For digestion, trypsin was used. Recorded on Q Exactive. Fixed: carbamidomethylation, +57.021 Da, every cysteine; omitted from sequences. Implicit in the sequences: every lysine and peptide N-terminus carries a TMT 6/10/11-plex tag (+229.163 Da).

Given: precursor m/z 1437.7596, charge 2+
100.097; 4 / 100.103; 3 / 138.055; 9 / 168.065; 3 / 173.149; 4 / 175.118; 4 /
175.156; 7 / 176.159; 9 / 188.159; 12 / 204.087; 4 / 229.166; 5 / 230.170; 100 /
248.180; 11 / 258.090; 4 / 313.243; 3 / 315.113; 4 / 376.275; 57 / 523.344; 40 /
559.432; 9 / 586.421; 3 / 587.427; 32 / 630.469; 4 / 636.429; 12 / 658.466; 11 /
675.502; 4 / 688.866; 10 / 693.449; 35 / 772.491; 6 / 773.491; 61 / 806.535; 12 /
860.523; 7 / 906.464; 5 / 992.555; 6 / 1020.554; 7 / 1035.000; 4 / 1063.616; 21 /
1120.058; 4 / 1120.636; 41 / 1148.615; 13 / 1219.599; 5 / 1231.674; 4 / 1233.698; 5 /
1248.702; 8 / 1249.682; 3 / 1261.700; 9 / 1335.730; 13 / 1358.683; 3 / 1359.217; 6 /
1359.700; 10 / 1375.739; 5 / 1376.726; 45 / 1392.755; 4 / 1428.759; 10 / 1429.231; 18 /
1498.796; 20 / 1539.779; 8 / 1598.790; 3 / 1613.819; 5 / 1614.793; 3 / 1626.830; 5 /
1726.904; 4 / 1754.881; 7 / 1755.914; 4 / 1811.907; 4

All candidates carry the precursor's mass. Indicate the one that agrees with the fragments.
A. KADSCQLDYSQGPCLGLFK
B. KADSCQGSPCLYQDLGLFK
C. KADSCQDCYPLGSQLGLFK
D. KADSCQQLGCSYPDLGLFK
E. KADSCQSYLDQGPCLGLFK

Chosen: A (KADSCQLDYSQGPCLGLFK).

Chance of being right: 0.99
Peak assignments: 230.170: tag ion, 773.491: b3, 376.275: y1, 1376.726: b8, 1120.636: y8, 523.344: y2, 693.449: y4, 587.427: b1, 1063.616: y7, 1498.796: y11, 1429.231: p-NH3++, 1148.615: b6, 1335.730: y10, 806.535: y5, 636.429: y3, 658.466: b2, 1359.700: b8-NH3, 1428.759: p-H2O++, 1261.700: b7, 559.432: a1, 1539.779: b9, 1248.702: y9, 860.523: b4, 1020.554: b5, 1754.881: b11, 992.555: a5, 1626.830: b10, 906.464: b12++, 1613.819: y12, 1233.698: a7, 630.469: a2, 258.090: internal PC, 1726.904: y13, 1120.058: b16++, 1035.000: b14++, 315.113: internal GPC, 1811.907: b12, 1231.674: y9-NH3